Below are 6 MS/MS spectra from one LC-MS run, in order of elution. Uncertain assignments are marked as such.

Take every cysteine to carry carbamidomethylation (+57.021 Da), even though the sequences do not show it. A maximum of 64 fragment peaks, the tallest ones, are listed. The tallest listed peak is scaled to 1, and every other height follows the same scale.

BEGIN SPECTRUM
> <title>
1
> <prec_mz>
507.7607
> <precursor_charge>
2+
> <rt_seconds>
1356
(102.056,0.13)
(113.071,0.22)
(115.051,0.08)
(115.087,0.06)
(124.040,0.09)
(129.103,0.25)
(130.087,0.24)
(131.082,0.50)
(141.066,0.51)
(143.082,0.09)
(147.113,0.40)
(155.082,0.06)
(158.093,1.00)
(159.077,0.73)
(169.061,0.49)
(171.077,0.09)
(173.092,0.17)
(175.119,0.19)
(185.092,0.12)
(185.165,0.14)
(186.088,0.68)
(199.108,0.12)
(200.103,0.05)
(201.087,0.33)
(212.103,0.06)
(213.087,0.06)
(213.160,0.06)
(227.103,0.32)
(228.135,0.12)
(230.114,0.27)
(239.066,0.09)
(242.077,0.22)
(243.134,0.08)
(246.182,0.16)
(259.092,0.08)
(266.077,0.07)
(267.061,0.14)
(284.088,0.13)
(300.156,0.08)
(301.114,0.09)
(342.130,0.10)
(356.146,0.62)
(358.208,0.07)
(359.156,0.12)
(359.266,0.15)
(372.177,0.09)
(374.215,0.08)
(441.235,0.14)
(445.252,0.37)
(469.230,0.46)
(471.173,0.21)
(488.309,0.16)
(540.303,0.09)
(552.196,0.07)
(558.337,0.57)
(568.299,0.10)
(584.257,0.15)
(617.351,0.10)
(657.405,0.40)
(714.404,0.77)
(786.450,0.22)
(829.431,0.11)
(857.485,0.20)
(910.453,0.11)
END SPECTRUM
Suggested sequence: NADPEELVK
Conf.: firm, 99%
Lower-ranked matches: -
Molecular formula: C43H71N11O17
Taxon: Equus caballus
Order taken from the database: N1-A2
Marked peaks: 102.056 is E immonium, 129.103 is y1-H2O, 130.087 is y1-NH3, 147.113 is y1, 158.093 is a2, 169.061 is b2-NH3, 186.088 is b2, 246.182 is y2, 284.088 is b3-NH3, 301.114 is b3, 342.130 is internal DPE, 356.146 is internal PEE, 359.266 is y3, 372.177 is internal EEL, 469.230 is internal PEEL, 471.173 is internal DPEE, 488.309 is y4, 568.299 is internal PEELV, 617.351 is y5, 714.404 is y6, 829.431 is y7

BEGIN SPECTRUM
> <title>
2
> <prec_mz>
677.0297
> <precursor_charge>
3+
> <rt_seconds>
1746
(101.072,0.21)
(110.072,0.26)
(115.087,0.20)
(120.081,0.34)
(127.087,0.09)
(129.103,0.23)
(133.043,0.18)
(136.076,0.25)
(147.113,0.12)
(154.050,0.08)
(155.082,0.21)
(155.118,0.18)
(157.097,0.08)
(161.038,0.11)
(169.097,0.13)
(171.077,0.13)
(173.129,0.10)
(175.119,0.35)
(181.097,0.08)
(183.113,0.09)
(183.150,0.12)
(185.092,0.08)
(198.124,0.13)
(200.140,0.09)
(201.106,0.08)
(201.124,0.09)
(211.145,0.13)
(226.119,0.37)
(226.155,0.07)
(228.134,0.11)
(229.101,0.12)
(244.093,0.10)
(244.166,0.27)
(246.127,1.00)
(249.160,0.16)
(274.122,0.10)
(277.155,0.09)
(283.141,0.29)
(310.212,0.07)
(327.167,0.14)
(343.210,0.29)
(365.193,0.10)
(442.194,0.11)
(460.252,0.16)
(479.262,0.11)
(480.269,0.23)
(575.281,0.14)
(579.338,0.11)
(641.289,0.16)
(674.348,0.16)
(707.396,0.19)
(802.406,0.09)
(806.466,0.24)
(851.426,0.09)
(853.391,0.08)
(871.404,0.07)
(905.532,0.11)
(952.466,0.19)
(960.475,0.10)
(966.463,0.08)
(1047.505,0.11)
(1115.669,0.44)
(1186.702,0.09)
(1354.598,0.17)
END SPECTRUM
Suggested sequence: CLPQTDQAPLVVQVHPAR
Conf.: firm, 99%
Lower-ranked matches: -
Molecular formula: C88H145N27O26S
Taxon: Equus caballus
Order taken from the database: C1-L2, P3-Q7, P9-L10, P16-A17
Marked peaks: 101.072 is Q immonium, 110.072 is H immonium, 133.043 is a1, 175.119 is y1, 246.127 is a2, 274.122 is b2, 310.212 is internal PLV, 327.167 is internal PQT, 343.210 is y3, 365.193 is internal QVH, 442.194 is internal PQTD, 480.269 is y4, 579.338 is y5, 641.289 is internal PQTDQA, 707.396 is y6, 806.466 is y7, 905.532 is y8, 1115.669 is y10, 1186.702 is y11

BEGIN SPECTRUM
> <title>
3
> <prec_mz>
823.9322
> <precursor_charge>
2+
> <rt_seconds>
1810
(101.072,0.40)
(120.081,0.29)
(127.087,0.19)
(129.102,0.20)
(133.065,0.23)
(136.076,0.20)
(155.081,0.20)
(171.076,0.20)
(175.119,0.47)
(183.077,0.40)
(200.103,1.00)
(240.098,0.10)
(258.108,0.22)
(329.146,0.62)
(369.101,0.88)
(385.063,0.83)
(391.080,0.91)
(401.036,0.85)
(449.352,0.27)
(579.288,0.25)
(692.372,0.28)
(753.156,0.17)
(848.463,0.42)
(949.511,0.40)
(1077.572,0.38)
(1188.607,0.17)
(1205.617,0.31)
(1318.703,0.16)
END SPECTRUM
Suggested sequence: AQELQQTGVLGAFER
Conf.: firm, 99%
Lower-ranked matches: -
Molecular formula: C71H115N21O24
Taxon: Equus caballus
Order taken from the database: A1-Q2, L4-Q5, G8-V9, G11-E14
Marked peaks: 101.072 is Q immonium, 120.081 is F immonium, 175.119 is y1, 183.077 is b2-NH3, 200.103 is b2, 240.098 is internal QE-H2O, 258.108 is internal QE, 329.146 is b3, 579.288 is y5, 692.372 is y6, 848.463 is y8, 949.511 is y9, 1077.572 is y10, 1188.607 is y11-NH3, 1318.703 is y12

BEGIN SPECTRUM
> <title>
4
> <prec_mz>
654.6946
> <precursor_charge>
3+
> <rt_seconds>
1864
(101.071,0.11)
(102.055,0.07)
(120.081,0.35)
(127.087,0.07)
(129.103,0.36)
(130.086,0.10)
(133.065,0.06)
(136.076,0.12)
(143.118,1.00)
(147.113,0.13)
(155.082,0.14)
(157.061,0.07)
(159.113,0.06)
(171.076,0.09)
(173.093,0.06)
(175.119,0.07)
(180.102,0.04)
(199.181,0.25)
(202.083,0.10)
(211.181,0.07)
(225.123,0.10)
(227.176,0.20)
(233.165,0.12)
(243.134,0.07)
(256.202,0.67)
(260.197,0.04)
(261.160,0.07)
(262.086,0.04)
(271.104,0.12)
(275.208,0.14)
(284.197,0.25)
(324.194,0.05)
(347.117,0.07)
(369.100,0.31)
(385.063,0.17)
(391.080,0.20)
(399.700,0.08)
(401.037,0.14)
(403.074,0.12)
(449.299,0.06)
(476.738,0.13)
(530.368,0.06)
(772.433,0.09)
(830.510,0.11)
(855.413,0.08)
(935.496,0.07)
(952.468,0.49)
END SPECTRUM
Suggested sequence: unidentified

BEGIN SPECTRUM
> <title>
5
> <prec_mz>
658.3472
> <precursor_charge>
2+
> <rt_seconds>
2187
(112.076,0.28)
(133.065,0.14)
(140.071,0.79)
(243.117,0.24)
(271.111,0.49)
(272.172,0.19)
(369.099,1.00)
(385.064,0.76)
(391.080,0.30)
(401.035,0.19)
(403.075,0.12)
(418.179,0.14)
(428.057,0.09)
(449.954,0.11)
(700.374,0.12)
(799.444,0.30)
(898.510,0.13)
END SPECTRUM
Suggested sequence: (ac)-PMFVVNTNVPR
Conf.: firm, 99%
Lower-ranked matches: -
Molecular formula: C59H94N16O16S
Taxon: Equus caballus
Order taken from the database: N6-V9, P10-R11
Marked peaks: 112.076 is a1, 140.071 is b1, 243.117 is a2, 271.111 is b2, 272.172 is y2, 418.179 is b3, 700.374 is y6, 799.444 is y7, 898.510 is y8

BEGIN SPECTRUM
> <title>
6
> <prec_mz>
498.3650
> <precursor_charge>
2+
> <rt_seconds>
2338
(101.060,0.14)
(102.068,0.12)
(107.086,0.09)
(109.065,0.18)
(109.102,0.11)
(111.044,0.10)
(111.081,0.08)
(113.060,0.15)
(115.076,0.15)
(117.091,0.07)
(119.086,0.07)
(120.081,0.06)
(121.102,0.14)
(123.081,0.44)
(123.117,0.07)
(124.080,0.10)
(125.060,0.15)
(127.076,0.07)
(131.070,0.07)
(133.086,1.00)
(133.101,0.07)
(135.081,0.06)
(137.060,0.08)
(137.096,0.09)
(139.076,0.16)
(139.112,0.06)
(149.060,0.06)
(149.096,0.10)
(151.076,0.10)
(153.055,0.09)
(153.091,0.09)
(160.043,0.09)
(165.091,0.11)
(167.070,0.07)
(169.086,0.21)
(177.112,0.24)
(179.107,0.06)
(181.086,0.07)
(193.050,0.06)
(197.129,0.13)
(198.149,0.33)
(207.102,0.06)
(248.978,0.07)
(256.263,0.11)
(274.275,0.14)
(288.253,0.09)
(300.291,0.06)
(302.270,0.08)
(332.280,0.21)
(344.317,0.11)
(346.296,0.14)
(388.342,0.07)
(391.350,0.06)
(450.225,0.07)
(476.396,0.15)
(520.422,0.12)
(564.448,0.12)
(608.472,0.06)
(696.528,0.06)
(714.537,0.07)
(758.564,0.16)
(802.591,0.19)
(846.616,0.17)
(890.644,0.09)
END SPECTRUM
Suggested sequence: not identified

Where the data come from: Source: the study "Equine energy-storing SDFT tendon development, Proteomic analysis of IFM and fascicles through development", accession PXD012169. The origin of the sample is Equus caballus. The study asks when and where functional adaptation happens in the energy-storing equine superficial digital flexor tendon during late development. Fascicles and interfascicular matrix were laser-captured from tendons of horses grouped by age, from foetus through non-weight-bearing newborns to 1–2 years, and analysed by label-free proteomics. The sample: material: superficial digital flexor tendon interfascicular matrix. Proteolysis was carried out with trypsin. The mass spectrometer was Q Exactive.